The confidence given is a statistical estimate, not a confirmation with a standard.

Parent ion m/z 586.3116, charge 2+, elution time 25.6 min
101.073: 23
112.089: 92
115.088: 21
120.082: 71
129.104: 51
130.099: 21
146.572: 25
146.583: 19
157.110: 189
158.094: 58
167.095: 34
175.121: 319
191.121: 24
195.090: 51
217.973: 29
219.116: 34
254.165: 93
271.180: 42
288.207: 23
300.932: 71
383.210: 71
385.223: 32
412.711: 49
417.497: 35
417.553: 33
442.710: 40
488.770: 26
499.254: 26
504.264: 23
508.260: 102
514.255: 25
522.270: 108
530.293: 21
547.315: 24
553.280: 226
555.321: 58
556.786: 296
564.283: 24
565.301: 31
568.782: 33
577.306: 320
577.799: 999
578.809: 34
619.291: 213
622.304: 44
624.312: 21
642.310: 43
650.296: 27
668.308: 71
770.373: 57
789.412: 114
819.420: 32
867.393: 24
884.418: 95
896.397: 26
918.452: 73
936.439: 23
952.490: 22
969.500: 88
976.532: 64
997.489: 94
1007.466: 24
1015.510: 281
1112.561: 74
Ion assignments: {"y1": 175.121, "y2": 288.207, "y6": 789.412, "y7": 918.452, "y8": 1015.510, "y8++": 508.260, "b2": 254.165, "b3": 383.210, "b4": 514.255, "b5": 642.310, "b6": 770.373, "b7": 884.418, "b7++": 442.710, "b8": 997.489, "b8++": 499.254, "y1-H2O": 157.110, "y1-NH3": 158.094, "y2-NH3": 271.180, "y3-NH3": 385.223, "b7-NH3": 867.393, "a8": 969.500, "p-H2O++": 577.306, "p-NH3++": 577.799, "imm Q": 101.073, "imm R-NH3": 112.089}
Leading candidate: RPEMQQNLR (confidence 0.99)
Modified residues: none; Mass error: +13.5 ppm; Matched intensity: 61%; Bond coverage: 8 of 8; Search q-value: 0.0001; Order not fixed by the main ion series: none

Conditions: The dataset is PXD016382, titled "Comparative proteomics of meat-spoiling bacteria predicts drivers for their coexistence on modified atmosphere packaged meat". Recorded for this sample: material: bacterial cells; medium: meat simulation medium; time: exponential growth phase. Protein cleavage by trypsin. Mass spectrometer: Q Exactive HF-X. Fragmentation method: HCD.